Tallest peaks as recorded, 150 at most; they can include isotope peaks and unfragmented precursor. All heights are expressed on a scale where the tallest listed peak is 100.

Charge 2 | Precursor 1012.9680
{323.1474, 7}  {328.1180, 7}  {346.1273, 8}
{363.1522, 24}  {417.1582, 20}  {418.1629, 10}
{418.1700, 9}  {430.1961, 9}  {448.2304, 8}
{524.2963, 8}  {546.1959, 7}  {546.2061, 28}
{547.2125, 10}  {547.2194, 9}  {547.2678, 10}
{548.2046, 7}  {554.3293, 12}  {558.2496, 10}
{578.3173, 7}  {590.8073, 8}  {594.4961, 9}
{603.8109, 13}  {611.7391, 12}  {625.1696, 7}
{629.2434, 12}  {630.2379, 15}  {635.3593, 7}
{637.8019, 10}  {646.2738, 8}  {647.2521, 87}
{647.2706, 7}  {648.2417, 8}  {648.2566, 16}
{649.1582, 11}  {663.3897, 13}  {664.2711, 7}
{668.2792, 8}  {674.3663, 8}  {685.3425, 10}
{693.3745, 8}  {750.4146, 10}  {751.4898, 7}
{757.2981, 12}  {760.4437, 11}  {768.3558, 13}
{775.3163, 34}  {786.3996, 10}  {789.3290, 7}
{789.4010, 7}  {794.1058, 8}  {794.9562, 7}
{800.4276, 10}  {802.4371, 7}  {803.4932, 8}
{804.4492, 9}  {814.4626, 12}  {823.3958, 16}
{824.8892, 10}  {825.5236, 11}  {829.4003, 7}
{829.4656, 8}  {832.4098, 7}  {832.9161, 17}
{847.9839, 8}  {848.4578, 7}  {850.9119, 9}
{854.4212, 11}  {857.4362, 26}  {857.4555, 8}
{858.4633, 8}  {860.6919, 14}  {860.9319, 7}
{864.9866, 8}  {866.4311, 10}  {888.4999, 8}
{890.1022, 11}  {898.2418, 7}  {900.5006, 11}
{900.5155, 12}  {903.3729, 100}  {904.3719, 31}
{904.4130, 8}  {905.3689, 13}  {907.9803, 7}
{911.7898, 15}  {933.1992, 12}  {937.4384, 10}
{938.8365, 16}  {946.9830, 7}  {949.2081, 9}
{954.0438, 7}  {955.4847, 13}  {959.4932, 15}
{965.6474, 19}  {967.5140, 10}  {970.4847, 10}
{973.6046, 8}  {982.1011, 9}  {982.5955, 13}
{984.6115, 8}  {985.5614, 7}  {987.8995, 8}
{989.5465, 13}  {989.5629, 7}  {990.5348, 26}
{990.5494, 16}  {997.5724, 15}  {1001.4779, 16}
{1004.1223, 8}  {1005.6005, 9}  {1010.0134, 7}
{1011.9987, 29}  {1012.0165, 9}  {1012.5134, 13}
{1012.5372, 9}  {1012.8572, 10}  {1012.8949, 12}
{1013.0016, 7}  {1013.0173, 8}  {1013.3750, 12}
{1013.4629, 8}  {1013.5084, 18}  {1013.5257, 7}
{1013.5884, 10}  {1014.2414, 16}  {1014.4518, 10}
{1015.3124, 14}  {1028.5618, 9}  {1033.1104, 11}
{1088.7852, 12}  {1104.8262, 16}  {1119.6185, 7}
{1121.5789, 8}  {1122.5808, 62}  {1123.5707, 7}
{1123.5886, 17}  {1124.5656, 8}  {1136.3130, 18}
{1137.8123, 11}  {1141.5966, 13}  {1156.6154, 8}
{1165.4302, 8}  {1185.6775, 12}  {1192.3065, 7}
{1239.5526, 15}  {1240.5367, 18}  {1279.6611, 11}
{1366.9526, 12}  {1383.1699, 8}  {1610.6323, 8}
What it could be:
  [+42.0106]-SSEAETQQPPAAPAAALSAAD 90%
Molecular formula: C84H133N23O35
Theoretical neutral mass: 2023.9334 Da
Matched intensity: 30%
Bonds covered: 10 of 20
Source protein: Y-box-binding protein 1 (Ybx1, P62960)
Taxon: Mus musculus
Precursor neutral mass: 2023.921 Da
Order taken from the database: S1-E3, P9-A11, P13-A15, A16-L17, S18-D21
Fragment annotation: b8+ at 903.3729; b6+ at 647.2521; y13+ at 1122.5808; b7+ at 775.3163; b8+ isotope at 904.3719; b5+ at 546.2061; y10+ at 857.4362; y4+ at 363.1522; b4+ at 417.1582; y13+ isotope at 1123.5886; b6+ isotope at 648.2566; b12+ at 1239.5526; b8+ 2nd isotope at 905.3689; b6-H2O+ at 629.2434; b7-H2O+ at 757.2981; y9+ at 786.3996; b4+ isotope at 418.1629; y6+ at 547.2678; b5+ isotope at 547.2125; int(AETQ) at 430.1961; b3+ at 346.1273; b3-H2O+ at 328.1180

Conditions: The sample was obtained from Mus musculus. Recorded for this sample: material: liver; extract: endogenous peptide extract. Which protease was used? None; the peptides were measured undigested. Mass spectrometer: timsTOF HT.